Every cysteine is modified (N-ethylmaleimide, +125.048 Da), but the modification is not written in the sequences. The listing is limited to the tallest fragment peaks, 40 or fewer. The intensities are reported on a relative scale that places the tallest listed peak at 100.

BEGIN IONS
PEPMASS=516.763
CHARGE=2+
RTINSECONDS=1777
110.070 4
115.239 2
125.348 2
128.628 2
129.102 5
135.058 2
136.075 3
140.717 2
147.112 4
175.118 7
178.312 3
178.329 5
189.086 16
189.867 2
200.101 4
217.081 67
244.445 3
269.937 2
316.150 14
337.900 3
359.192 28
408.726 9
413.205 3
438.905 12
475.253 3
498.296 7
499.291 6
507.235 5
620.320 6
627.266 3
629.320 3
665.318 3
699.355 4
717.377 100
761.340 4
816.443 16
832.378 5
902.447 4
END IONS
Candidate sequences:
  SEVPLSDASK [confident]
Calculated mass: 1031.5135 Da; Explained intensity: 73%; Bonds covered: 5 of 9; Stretches of unproven order: S1-E2, S6-S9
Fragment annotation: 129.102 [y1-18]; 147.112 [y1]; 189.086 [a2]; 217.081 [b2]; 316.150 [b3]; 359.192 [y7(2+)]; 408.726 [y8(2+)]; 413.205 [b4]; 507.235 [y5]; 620.320 [y6]; 717.377 [y7]; 816.443 [y8]

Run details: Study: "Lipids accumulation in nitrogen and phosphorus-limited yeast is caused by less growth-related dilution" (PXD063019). Species in the dataset: Yarrowia lipolytica and Rhodotorula toruloides. Sample details: strain: IFO0880; material: cells; method: label-free data-dependent acquisition, Orbitrap Fusion Lumos. For digestion, trypsin was used. Note that fragmentation was by HCD.